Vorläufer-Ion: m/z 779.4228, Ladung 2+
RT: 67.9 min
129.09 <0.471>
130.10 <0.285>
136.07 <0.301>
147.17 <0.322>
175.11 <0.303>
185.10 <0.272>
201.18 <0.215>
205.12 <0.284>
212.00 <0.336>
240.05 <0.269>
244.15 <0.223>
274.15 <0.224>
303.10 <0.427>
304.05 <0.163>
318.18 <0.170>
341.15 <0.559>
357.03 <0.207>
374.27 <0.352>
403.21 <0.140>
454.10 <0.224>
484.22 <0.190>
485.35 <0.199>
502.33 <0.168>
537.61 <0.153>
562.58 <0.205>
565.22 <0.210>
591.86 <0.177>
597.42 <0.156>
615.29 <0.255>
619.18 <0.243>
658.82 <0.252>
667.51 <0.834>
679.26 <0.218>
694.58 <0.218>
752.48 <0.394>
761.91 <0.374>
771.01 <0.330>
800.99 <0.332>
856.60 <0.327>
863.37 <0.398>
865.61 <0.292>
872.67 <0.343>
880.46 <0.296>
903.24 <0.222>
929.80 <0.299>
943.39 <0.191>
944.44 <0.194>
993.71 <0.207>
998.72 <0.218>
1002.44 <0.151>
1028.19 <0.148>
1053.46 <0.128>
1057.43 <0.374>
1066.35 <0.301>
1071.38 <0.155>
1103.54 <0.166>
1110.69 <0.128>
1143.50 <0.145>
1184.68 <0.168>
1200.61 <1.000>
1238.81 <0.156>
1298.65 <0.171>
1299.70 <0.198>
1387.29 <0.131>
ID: (pyro)-QLPNELQHLQNLK
Estimated confidence: confident, 99%
Mods: cyclisation to pyroglutamate on the N-terminus | Elemental formula: C69H112N20O21 | Calculated mass: 1556.8311 Da | Precursor mass error: -0.0 ppm | Share of listed intensity explained: 28% | Bonds covered: 10 of 12 | Source protein: Leucine-rich repeat-containing protein 40 (lrrc40, Q6GPJ5) | Residues: 142-154 | Precursor neutral mass: 1556.831 Da | Residues the ladder does not order: Q1-L2, N4-E5
Peak identities:
m/z 147.17: y(1)
m/z 374.27: y(3)
m/z 502.33: y(4)
m/z 615.29: y(5)
m/z 752.48: y(6)
m/z 880.46: y(7)
m/z 993.71: y(8)
m/z 619.18: y(10)++
m/z 667.51: y(11)++
m/z 565.22: b(5)
m/z 943.39: b(8)
m/z 1184.68: b(10)
m/z 1298.65: b(11)
m/z 129.09: y(1)-H2O
m/z 484.22: y(4)-H2O
m/z 485.35: y(4)-NH3
m/z 597.42: y(5)-H2O

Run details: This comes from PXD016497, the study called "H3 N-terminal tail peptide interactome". Species: Xenopus laevis. Sample details: material: egg extract; extract: biotinylated H3.3 N-terminal tail peptide pull-down, streptavidin beads. The protease here was trypsin. These are HCD spectra acquired on Orbitrap Fusion. Fragment masses are of low resolution, good to about 0.5 m/z.